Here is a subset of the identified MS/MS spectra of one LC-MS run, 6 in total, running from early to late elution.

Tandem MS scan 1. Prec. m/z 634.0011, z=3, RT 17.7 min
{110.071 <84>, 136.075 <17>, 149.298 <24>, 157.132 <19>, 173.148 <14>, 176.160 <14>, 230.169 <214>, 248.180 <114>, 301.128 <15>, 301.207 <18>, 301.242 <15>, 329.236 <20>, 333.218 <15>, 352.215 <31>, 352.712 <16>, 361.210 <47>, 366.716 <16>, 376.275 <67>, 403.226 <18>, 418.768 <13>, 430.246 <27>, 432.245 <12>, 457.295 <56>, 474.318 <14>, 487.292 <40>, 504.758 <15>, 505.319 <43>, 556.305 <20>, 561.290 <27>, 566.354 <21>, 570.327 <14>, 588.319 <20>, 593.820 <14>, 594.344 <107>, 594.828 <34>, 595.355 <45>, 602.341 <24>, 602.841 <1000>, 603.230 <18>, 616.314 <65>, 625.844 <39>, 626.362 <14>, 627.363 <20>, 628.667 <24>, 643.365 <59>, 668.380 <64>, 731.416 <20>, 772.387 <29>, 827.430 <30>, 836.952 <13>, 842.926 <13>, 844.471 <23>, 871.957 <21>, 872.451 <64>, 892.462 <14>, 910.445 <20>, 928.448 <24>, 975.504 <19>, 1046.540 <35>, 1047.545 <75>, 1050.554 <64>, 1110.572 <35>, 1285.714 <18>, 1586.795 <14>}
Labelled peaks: {"230.169": "intact tag", "110.071": "imm(H)", "376.275": "y1", "668.380": "y3", "457.295": "b2", "505.319": "y2", "566.354": "a3", "329.236": "b1", "731.416": "b4", "403.226": "y4^2+", "136.075": "imm(Y)", "504.758": "b6^2+", "301.242": "a1", "892.462": "y5"}
Top hit: [TMT6plex]-VQHHYNSHYEK[TMT6plex] - fairly high
Mods: a TMT 6/10/11-plex tag on the N-terminus and a TMT 6/10/11-plex tag on K11 | Neutral mass: 1898.981 Da

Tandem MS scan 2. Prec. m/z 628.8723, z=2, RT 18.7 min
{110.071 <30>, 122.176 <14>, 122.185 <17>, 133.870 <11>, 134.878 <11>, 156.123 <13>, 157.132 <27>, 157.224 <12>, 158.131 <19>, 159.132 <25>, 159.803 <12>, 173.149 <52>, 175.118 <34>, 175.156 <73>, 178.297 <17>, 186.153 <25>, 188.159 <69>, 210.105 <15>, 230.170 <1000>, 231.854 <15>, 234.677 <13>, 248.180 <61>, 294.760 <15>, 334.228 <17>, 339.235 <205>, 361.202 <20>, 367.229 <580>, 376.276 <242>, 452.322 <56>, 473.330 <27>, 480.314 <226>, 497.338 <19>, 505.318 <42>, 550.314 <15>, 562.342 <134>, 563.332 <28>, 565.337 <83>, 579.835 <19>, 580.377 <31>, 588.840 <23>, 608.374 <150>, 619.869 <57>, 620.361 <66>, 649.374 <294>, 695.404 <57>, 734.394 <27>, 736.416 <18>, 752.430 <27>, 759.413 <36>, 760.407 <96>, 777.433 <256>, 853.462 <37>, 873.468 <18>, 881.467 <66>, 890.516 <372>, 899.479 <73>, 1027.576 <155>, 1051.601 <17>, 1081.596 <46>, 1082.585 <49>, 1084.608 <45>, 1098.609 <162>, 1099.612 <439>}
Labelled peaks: {"230.170": "intact tag", "367.229": "b1", "890.516": "y6", "649.374": "y4", "777.433": "y5", "376.276": "y1", "480.314": "b2", "339.235": "a1", "608.374": "b3", "562.342": "y3", "760.407": "y5-17", "620.361": "precursor-17^2+", "881.467": "b6", "619.869": "precursor-18^2+", "695.404": "b4", "452.322": "a2", "505.318": "y2", "759.413": "y5-18", "580.377": "a3", "110.071": "imm(H)", "752.430": "b5"}
Top hit: [TMT6plex]-HLQSGEK[TMT6plex] - high
Mods: a TMT 6/10/11-plex tag on the N-terminus and a TMT 6/10/11-plex tag on K7 | Species: Mus musculus | Neutral mass: 1255.730 Da

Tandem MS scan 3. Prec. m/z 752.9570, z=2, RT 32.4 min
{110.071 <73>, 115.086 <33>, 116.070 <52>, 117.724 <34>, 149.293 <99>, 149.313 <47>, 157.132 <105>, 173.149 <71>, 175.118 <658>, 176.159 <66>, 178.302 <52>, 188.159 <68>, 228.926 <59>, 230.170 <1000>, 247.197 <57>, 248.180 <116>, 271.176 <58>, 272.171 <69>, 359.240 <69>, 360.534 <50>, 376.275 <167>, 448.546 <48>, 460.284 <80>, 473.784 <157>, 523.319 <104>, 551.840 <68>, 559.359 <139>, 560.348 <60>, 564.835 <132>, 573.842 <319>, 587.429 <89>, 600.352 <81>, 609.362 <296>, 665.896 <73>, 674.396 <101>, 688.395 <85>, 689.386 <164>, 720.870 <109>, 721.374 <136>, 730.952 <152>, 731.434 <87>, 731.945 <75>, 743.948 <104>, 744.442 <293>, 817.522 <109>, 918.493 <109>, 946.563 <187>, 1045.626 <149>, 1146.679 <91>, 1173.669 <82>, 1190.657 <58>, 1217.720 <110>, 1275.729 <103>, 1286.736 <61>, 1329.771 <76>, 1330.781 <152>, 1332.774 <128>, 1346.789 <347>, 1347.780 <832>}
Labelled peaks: {"230.170": "intact tag", "175.118": "y1", "573.842": "b6^2+", "609.362": "b7^2+", "744.442": "precursor-17^2+", "946.563": "b4", "473.784": "b4^2+", "1330.781": "b8", "1045.626": "b5", "559.359": "y5", "564.835": "b6-18^2+", "1217.720": "b7", "817.522": "b3", "918.493": "y8", "743.948": "precursor-18^2+", "523.319": "b5^2+", "1146.679": "b6", "587.429": "b1", "688.395": "y6", "600.352": "b7-18^2+", "460.284": "y4", "665.896": "b8^2+", "359.240": "y3", "271.176": "y2-17"}
Top hit: [TMT6plex]-K[TMT6plex]TEEVTALR - high
Mods: a TMT 6/10/11-plex tag on the N-terminus and a TMT 6/10/11-plex tag on K1 | Neutral mass: 1503.899 Da

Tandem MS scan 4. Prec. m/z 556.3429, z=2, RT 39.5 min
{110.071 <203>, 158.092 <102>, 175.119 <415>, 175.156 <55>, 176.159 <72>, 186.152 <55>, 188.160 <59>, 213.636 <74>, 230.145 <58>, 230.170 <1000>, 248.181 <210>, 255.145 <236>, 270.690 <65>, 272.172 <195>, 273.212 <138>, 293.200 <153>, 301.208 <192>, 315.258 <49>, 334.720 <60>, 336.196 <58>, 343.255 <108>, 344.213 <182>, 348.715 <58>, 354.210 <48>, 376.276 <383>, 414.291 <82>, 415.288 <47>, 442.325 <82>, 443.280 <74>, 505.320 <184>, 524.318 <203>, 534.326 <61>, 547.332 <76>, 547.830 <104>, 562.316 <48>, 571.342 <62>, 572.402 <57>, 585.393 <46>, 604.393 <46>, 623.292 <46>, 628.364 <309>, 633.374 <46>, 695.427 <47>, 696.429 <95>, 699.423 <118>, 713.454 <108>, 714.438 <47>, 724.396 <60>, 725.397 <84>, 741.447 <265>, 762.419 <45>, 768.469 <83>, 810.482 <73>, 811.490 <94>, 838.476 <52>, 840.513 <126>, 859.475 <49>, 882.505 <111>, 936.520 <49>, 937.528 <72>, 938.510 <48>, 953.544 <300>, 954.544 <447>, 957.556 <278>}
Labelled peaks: {"230.170": "intact tag", "175.119": "y1", "628.364": "b4", "741.447": "b5", "255.145": "y2-17", "524.318": "y5-17", "272.172": "y2", "344.213": "b1", "840.513": "b6", "713.454": "a5", "547.830": "precursor-17^2+", "158.092": "y1-17", "768.469": "y7", "547.332": "precursor-18^2+", "443.280": "b2", "571.342": "b3", "354.210": "y3-17", "415.288": "a2"}
Top hit: [TMT6plex]-NVQGIVPR - high
Mods: a TMT 6/10/11-plex tag on the N-terminus | Neutral mass: 1110.671 Da

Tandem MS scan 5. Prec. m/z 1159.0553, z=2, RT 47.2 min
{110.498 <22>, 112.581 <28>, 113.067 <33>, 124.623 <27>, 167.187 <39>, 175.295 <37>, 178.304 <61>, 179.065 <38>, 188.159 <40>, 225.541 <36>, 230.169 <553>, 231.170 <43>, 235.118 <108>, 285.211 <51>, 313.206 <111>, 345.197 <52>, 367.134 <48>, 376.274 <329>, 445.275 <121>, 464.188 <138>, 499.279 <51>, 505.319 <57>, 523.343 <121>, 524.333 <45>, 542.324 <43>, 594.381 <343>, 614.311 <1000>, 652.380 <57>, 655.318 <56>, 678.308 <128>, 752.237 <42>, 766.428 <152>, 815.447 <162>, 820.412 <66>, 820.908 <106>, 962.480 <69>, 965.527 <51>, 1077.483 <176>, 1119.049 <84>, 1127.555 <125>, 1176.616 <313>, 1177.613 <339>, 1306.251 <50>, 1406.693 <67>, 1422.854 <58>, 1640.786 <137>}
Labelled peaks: {"614.311": "b3-64", "230.169": "intact tag", "594.381": "y3", "1177.613": "y9 13C", "376.274": "y1", "1176.616": "y9", "766.428": "y5", "464.188": "DPHN internal", "678.308": "b3", "523.343": "y2", "820.908": "y13^2+ 13C", "820.412": "y13^2+", "965.527": "y7", "367.134": "HND internal"}
Top hit: [TMT6plex]-M[Oxidation]WDPHNDPNAQGDAFK[TMT6plex] - fairly high
Mods: a TMT 6/10/11-plex tag on the N-terminus, oxidation on M1 and a TMT 6/10/11-plex tag on K16 | Neutral mass: 2316.096 Da

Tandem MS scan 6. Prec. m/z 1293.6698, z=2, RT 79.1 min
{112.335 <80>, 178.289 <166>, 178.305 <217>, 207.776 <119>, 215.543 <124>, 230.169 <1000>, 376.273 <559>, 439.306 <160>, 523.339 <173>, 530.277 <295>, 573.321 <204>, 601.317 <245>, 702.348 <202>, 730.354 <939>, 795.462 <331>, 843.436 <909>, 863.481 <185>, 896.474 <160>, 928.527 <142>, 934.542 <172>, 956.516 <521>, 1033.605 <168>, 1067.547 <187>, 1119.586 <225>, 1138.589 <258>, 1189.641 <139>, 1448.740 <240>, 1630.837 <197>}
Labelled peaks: {"230.169": "intact tag", "730.354": "b5", "843.436": "b6", "376.273": "y1", "956.516": "b7", "795.462": "y5", "530.277": "b3", "1138.589": "y9", "601.317": "b4", "1448.740": "b11", "1119.586": "b8", "573.321": "a4", "1630.837": "y13", "1067.547": "y8", "523.339": "y2", "928.527": "a7"}
Top hit: [TMT6plex]-GENAELIYSIEAGNTGNTFK[TMT6plex] - fairly high
Mods: a TMT 6/10/11-plex tag on the N-terminus and a TMT 6/10/11-plex tag on K20 | Species: Mus musculus | Neutral mass: 2585.325 Da

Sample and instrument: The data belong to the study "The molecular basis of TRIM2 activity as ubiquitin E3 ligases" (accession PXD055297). The study's record names Homo sapiens and Mus musculus. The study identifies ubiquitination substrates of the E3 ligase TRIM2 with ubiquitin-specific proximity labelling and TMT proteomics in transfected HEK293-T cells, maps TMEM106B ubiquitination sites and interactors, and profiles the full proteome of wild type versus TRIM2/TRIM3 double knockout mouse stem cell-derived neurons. Sample details: method: TMT isobaric labelling, high pH reversed-phase fractionation, nanoLC-MS/MS DDA; fraction: fraction 11. Proteolytic enzyme: trypsin. Fragmentation method: HCD.